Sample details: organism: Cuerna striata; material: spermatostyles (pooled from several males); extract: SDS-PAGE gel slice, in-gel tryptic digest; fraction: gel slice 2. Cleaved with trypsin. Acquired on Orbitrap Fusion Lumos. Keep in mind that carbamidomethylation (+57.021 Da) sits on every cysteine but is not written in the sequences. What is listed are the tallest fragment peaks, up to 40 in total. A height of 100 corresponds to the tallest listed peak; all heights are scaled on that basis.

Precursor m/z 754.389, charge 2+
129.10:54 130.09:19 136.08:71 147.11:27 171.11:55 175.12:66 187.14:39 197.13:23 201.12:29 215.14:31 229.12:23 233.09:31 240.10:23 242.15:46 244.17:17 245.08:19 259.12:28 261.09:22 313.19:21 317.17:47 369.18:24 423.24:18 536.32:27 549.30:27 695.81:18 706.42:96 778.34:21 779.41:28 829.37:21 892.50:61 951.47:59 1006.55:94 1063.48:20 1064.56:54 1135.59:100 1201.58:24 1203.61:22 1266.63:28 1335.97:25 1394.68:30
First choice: IGAMENWGIITFR
Probability: 99%
Calculated mass: 1506.7653 Da | Explained intensity: 52% | Bond coverage: 10 of 12 | Observed mass: 1506.763 Da
Fragment assignments: 171.11 (b2+), 175.12 (y1+), 187.14 (int. IT-CO), 197.13 (int. IT-H2O), 215.14 (int. IT), 233.09 (int. ME-CO), 242.15 (b3+), 261.09 (int. ME), 423.24 (y3+), 536.32 (y4+), 706.42 (y6+), 892.50 (y7+), 1006.55 (y8+), 1135.59 (y9+), 1266.63 (y10+), 1394.68 (y12+)